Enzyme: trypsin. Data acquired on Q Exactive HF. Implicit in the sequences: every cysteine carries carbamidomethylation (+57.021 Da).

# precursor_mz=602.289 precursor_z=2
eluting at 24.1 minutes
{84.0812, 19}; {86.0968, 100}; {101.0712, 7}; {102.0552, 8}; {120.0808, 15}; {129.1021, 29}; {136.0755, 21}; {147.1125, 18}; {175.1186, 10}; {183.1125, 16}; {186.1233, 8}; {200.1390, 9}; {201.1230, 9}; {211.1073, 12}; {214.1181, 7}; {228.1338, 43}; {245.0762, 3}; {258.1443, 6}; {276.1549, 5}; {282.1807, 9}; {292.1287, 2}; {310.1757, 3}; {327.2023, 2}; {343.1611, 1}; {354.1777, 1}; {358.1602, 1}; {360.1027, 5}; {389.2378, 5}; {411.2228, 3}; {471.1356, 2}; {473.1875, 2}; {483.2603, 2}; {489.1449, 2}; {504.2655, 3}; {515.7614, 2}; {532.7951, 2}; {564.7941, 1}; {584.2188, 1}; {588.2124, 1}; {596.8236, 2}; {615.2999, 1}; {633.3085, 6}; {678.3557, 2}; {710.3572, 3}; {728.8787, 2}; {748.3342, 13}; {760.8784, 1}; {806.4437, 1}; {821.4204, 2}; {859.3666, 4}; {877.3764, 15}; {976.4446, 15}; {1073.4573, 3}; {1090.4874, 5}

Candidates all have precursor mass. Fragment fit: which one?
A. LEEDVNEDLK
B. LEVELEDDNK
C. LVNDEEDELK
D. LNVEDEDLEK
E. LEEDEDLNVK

D - LNVEDEDLEK. Counting the matched b and y ions gives 3 for A, 2 for B, 7 for C, 11 for D and 2 for E.

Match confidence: confident
Peak identities: 86.0968 -> imm L/I, 228.1338 -> b2, 129.1021 -> y1-H2O, 84.0812 -> imm K-NH3, 147.1125 -> y1, 976.4446 -> y8, 877.3764 -> y7, 748.3342 -> y6, 211.1073 -> b2-NH3, 200.1390 -> a2, 186.1233 -> internal NV-CO, 102.0552 -> imm E, 214.1181 -> internal NV, 633.3085 -> y5, 258.1443 -> y2-H2O, 389.2378 -> y3, 276.1549 -> y2, 1090.4874 -> y9, 360.1027 -> internal DED, 859.3666 -> y7-H2O, 504.2655 -> y4, 245.0762 -> internal ED, 310.1757 -> b3-NH3, 1073.4573 -> y9-NH3, 327.2023 -> b3, 489.1449 -> internal EDED, 473.1875 -> internal VEDE, 343.1611 -> internal NVE, 615.2999 -> y5-H2O, 358.1602 -> internal EDL